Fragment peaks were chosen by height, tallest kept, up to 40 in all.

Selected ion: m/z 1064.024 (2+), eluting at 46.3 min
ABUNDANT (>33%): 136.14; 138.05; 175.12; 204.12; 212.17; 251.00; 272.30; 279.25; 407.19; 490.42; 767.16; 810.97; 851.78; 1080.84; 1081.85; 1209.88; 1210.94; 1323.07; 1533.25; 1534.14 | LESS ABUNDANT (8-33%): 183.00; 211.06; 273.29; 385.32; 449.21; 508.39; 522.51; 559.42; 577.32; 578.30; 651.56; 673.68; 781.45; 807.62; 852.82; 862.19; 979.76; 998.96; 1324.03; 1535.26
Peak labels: {"175.12": "y1", "272.30": "y2", "385.32": "y3", "522.51": "y4", "651.56": "y5", "851.78": "y7", "979.76": "y8", "1080.84": "y9", "1209.88": "y10", "1323.07": "y11", "1533.25": "y13", "767.16": "y13^2", "279.25": "b2", "407.19": "b3", "508.39": "b4", "490.42": "b4-H2O", "577.32": "b5-H2O", "136.14": "imm. Y", "852.82": "y7 M+1", "1081.85": "y9 M+1", "1324.03": "y11 M+1", "1534.14": "y13 M+1"}
Candidate: DYQTSPLLETQAEEHLPR
Confidence: 99%
Competing matches: nothing close
Molecular formula: C92H143N25O33; Monoisotopic mass: 2126.0280 Da; Intensity explained: 63%; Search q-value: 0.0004; Measured neutral mass: 2126.033 Da; Stretches of unproven order: D1-Y2, P6-L7, A12-E13

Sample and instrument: Taxonomy: Sus scrofa domesticus. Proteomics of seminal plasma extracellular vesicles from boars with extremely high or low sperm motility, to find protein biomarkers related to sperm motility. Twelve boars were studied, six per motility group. Experimental condition: strain: Yorkshire; material: seminal plasma extracellular vesicles; extract: ultracentrifugation-isolated vesicles, urea lysis, FASP trypsin digest. The protease here was trypsin. How were the spectra acquired? On Orbitrap Fusion, using HCD. Fragment masses are of low resolution, good to about 0.5 m/z.